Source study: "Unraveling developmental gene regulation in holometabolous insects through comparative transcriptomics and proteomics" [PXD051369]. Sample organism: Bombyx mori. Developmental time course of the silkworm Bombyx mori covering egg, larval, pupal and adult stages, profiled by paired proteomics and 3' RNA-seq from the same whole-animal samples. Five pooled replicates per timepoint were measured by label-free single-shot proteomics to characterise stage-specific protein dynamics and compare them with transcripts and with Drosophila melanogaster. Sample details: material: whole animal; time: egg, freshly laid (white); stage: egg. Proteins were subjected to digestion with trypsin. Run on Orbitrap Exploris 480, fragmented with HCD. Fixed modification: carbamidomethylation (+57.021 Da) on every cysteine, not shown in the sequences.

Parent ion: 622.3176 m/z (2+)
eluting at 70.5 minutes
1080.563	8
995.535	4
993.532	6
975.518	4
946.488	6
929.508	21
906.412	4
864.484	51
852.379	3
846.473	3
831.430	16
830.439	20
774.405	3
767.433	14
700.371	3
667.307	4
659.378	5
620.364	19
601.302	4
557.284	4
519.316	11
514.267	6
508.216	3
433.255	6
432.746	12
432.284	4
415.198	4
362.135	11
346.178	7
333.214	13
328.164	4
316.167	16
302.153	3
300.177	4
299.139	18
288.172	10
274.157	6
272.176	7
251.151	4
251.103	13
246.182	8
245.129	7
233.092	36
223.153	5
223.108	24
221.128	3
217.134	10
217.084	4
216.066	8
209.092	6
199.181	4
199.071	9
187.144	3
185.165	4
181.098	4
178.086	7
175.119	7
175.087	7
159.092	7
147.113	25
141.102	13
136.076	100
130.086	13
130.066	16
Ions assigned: y1 +K (147.113); y2 +V (246.182); y3 +S (333.214); y4 +V (432.284); y5 +S (519.316); y6 +T (620.364); y7 +F (767.433); y8 +P (864.484); y8^2 (432.746); y9 +E (993.532); y10 +S (1080.563); b2 +YS (251.103); y1-NH3 (130.086); y8-H2O (846.473); y9-H2O (975.518); b2-H2O (233.092); b3-H2O (362.135); a2 (223.108); internal-SE-H2O (199.071); internal-SE (217.084); internal-PF-CO (217.134); internal-PF (245.129); internal-PFT-H2O (328.164); internal-PFT (346.178); Imm-Y (136.076)
Suggested sequence: YSEPFTSVSVK
Confidence: fairly high, 90%
Mods: none; Formula: C57H86N12O19; Calculated mass: 1242.6132 Da; Precursor mass error: +6.0 ppm; Backbone bonds with an ion: 10 of 10; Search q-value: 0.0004; Neutral mass: 1242.621 Da